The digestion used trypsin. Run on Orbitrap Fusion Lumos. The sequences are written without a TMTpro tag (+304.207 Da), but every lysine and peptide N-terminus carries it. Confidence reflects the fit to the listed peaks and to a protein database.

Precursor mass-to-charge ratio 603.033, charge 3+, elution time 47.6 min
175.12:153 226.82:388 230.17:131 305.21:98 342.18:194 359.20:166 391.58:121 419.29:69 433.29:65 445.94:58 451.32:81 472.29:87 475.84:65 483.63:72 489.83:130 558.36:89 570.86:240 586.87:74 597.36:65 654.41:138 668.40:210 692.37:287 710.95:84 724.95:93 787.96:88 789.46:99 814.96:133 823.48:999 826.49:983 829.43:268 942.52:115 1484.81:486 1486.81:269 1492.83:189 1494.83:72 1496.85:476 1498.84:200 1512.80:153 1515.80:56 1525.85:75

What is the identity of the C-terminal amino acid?
Arginine (R)

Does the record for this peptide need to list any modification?
Nope.

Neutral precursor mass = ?
1806.077 Da [(m/z − 1.00728) × 3].

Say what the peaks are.
692.37 y6 | 829.43 y7 | 668.40 b6^2 | 342.18 y3-NH3 | 359.20 y3 | 175.12 y1 | 489.83 b3^2 | 942.52 y8 | 305.21 whole tag | 724.95 b7^2 | 558.36 b4^2 | 472.29 y4 | 586.87 b5^2 | 433.29 b2^2 | 597.36 prec-NH3^3

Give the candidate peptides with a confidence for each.
QKLHGYLPSR
Probability: 99%
Runners-up: n/a